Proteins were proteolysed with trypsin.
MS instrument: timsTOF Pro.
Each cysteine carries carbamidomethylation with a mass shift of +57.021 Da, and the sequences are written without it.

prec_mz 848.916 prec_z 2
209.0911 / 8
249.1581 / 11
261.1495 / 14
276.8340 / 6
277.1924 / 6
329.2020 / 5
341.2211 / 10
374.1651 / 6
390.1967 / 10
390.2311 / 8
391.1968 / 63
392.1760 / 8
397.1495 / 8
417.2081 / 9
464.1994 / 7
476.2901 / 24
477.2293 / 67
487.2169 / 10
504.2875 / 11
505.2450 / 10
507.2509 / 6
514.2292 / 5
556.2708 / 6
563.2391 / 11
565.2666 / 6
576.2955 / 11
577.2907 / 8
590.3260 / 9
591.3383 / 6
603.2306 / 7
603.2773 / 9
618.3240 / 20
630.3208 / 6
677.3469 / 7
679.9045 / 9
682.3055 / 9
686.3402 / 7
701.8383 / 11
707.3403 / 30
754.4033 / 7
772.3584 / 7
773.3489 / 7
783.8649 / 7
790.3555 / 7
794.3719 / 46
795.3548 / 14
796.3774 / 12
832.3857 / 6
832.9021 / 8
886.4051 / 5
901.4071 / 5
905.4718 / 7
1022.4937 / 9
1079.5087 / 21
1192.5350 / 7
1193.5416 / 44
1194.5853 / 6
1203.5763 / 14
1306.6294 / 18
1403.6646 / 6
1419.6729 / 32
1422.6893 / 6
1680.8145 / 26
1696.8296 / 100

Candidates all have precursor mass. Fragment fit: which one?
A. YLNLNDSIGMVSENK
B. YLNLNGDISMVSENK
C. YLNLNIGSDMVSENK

(B)
Matched ions (b and y): 10 for A, 12 for B and 10 for C.

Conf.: almost certain, 99%
Interpreted peaks: 249.1581 a2; 374.1651 b3-NH3; 390.1967 y3; 391.1968 b3; 476.2901 a4; 477.2293 y4; 504.2875 b4; 576.2955 y5; 590.3260 a5; 618.3240 b5; 701.8383 y13-H2O++; 707.3403 y6; 772.3584 b7-H2O; 773.3489 b7-NH3; 794.3719 y7; 1022.4937 y9; 1079.5087 y10; 1193.5416 y11; 1203.5763 b11-NH3; 1306.6294 y12; 1403.6646 y13-NH3; 1696.8296 prec